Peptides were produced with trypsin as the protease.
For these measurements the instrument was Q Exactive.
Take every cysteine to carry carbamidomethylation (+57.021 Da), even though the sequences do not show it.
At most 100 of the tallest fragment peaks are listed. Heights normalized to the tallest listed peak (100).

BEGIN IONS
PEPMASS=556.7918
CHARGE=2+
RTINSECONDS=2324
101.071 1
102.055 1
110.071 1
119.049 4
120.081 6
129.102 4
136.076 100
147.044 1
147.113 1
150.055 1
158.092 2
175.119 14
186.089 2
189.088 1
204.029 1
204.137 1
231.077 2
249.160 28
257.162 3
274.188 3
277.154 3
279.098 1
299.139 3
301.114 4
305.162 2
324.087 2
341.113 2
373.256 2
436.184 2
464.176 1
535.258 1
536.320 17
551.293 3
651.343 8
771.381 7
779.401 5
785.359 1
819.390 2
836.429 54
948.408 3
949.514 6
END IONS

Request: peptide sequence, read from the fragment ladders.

The precursor has m/z 556.7918 and charge 2+, which gives a neutral mass of 1111.569 Da.

y ladder from the C-terminus, baseline water + proton = 19.018:
y1 175.119: +156.101 = R
y2 274.188: +99.069 = V
y3 373.256: +99.068 = V
y4 536.320: +163.064 = Y
y5 651.343: +115.023 = D
y6 779.401: +128.058 = Q
y7 836.429: +57.028 = G
y8 949.514: +113.085 = L/I
MH+ - last y ion: 163.06 = Y

Peptide matched to the spectrum: YLGQDYVVR, computed mass 1111.566 Da. The steps do not tell L from I, so the letters chosen there are not shown by the ladders.

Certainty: firm
Interpreted peaks:
imm(Q)	101.071
imm(Y)	136.076
y1-NH3	158.092
y1	175.119
internal-GQ	186.089
a2	249.160
y2-NH3	257.162
y2	274.188
b2	277.154
internal-DY	279.098
internal-GQD	301.114
y3	373.256
internal-GQDY	464.176
y4	536.320
y5	651.343
y6	779.401
y7	836.429
y8	949.514